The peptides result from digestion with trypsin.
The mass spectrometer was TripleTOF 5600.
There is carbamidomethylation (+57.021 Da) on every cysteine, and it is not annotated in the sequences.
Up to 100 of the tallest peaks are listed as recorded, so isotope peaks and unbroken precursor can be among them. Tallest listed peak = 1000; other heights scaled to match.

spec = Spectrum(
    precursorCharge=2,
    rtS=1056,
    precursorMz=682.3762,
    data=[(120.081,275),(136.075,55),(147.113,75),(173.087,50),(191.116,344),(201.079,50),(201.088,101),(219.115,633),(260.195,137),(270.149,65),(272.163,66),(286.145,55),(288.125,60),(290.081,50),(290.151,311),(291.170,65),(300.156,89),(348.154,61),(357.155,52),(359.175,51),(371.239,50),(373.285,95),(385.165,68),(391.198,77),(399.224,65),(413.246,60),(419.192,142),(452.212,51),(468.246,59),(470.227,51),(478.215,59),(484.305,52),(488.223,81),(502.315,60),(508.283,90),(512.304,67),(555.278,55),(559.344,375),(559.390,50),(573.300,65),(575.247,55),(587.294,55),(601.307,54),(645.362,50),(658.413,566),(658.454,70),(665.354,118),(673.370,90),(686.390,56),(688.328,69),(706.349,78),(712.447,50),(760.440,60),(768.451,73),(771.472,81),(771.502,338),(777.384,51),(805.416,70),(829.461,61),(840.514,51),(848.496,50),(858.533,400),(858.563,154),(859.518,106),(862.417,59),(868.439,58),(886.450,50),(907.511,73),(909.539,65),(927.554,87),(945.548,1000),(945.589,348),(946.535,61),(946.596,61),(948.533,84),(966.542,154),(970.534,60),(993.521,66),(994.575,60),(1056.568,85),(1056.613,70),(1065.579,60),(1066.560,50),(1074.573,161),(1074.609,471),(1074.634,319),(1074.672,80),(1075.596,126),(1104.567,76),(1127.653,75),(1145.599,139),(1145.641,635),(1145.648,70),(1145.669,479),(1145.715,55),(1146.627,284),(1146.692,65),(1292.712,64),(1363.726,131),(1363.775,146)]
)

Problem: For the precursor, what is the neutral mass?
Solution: The m/z less the proton mass (1.00728), all multiplied by 2, is 1362.738 Da.

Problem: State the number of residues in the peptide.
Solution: The peptide is 13 residues long.

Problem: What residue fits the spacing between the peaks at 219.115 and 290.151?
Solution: A difference of 71.036 is observed; it matches alanine (A), residue mass 71.037.

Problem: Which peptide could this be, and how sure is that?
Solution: AFAESSLVGEILK, almost certain

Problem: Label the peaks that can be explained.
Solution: imm(F) (120.081) | y1+ (147.113) | a2+ (191.116) | AE internal (201.088) | b2+ (219.115) | y2+ (260.195) | b3+ (290.151) | GEI internal (300.156) | FAE internal (348.154) | y3+ (373.285) | a4+ (391.198) | LVGE internal (399.224) | b4+ (419.192) | y4-H2O+ (484.305) | b5-H2O+ (488.223) | y4+ (502.315) | y5+ (559.344) | b6-H2O+ (575.247) | y6+ (658.413) | p-H2O++ (673.370) | b7-H2O+ (688.328) | b7+ (706.349) | y7+ (771.502) | b8+ (805.416) | y8-H2O+ (840.514) | y8+ (858.533) | b9+ (862.417) | y9-H2O+ (927.554) | y9+ (945.548) | y10-H2O+ (1056.613) | y10+ (1074.609) | b11+ (1104.567) | y11-H2O+ (1127.653) | y11+ (1145.641) | y12+ (1292.712)

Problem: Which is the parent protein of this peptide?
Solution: D-lactate dehydratase (A0A0K0E0B4), residues 102 to 114.

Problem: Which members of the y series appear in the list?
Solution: y1, y2, y3, y4, y5, y6, y7, y8, y9, y10, y11 and y12.

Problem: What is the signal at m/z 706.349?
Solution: The signal at m/z 706.349 is annotated b7+: the first 7 residues (AFAESSL), charge 1+.

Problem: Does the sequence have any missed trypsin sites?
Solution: No.